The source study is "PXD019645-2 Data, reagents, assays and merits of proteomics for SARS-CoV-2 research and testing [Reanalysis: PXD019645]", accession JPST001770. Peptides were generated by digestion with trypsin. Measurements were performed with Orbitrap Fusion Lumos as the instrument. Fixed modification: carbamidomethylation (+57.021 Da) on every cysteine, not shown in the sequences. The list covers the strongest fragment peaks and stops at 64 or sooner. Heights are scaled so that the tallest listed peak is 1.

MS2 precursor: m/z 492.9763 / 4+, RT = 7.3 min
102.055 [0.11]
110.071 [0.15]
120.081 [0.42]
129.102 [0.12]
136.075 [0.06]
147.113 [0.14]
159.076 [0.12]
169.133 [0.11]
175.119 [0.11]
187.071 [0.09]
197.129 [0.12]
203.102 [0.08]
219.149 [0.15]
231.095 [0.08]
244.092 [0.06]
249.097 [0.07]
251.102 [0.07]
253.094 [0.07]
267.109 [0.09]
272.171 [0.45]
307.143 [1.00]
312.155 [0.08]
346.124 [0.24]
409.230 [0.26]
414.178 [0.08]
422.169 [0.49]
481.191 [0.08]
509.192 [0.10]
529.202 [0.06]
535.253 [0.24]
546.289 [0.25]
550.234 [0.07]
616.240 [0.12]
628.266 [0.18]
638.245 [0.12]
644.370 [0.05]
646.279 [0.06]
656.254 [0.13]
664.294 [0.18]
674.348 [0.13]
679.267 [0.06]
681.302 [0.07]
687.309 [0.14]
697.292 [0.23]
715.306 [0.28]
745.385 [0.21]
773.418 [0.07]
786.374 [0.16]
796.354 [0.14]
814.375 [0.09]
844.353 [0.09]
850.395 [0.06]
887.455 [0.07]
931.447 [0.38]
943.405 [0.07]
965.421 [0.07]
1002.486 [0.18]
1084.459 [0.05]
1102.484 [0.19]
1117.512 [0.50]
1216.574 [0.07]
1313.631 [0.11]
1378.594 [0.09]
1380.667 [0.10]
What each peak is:
- 102.06: E immonium
- 110.07: H immonium
- 120.08: F immonium
- 136.08: Y immonium
- 175.12: y1
- 203.10: a2
- 231.10: b2
- 244.09: internal DAG
- 272.17: y2
- 312.16: internal PVD
- 346.12: b3
- 409.23: y3
- 481.19: a4
- 509.19: b4
- 546.29: y4
- 638.25: b5-H2O
- 656.25: b5
- 674.35: y5
- 745.39: y6
- 931.45: y8
- 1002.49: y9
- 1117.51: y10
- 1216.57: y11
- 1313.63: y12
Proposed peptide: TEDYFPVDAGEAQHHPR - 99%
PTMs: none | Formula: C86H121N25O29 | Mass error: -0.1 ppm | Share of listed intensity explained: 43% | Bond coverage: 14 of 16 | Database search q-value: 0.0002 | Precursor neutral mass: 1967.876 Da | Order not shown by the fragments: T1-E2, G10-E11